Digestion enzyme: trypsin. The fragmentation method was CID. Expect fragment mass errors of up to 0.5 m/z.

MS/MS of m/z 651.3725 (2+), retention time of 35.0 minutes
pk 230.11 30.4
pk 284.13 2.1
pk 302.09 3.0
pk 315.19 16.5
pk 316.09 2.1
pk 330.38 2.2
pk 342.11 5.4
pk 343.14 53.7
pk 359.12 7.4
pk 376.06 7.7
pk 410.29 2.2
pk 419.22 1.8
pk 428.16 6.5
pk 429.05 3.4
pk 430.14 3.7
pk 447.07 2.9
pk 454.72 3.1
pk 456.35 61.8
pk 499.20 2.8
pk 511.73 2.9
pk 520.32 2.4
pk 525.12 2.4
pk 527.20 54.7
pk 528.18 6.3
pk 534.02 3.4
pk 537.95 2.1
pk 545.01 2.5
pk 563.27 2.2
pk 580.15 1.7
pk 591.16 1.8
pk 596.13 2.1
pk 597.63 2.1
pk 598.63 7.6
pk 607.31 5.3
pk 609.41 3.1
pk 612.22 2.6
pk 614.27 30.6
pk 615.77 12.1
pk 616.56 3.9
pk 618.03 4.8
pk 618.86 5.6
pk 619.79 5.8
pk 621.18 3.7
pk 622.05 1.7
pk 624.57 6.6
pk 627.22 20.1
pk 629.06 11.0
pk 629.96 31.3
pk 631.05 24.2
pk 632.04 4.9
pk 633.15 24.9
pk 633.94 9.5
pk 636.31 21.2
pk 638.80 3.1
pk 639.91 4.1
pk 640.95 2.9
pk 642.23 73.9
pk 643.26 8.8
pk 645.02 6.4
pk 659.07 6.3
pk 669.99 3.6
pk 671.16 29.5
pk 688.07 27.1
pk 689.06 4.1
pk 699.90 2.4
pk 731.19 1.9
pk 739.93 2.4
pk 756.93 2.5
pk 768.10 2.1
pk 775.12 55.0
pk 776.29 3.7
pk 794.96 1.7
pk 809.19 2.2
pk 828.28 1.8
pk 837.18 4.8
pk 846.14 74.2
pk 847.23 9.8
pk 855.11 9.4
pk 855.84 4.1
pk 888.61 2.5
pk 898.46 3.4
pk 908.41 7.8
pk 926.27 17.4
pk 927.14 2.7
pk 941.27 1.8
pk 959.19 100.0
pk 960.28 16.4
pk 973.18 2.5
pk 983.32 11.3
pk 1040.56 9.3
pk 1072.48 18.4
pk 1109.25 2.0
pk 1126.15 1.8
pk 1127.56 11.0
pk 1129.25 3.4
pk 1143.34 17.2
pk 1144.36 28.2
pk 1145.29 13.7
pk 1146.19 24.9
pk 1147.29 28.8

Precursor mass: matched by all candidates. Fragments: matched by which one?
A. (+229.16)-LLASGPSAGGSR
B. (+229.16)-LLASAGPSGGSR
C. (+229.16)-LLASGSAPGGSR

Best fit: A
The number of matched b and y ions is 20 for A, 13 for B and 16 for C.

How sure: 99%
Peak labels: 343.14 (b_1) | 376.06 (y_4) | 428.16 (a_2) | 447.07 (y_5) | 499.20 (a_3) | 527.20 (b_3) | 528.18 (b_3 13C) | 534.02 (y_6) | 596.13 (b_4-H2O) | 614.27 (b_4) | 631.05 (y_7) | 632.04 (y_7 13C) | 642.23 (precursor-H2O^2+) | 669.99 (y_8-H2O) | 671.16 (b_5) | 688.07 (y_8) | 689.06 (y_8 13C) | 775.12 (y_9) | 776.29 (y_9 13C) | 837.18 (b_7-H2O) | 846.14 (y_10) | 847.23 (y_10 13C) | 926.27 (b_8) | 927.14 (b_8 13C) | 941.27 (y_11-H2O) | 959.19 (y_11) | 960.28 (y_11 13C) | 983.32 (b_9)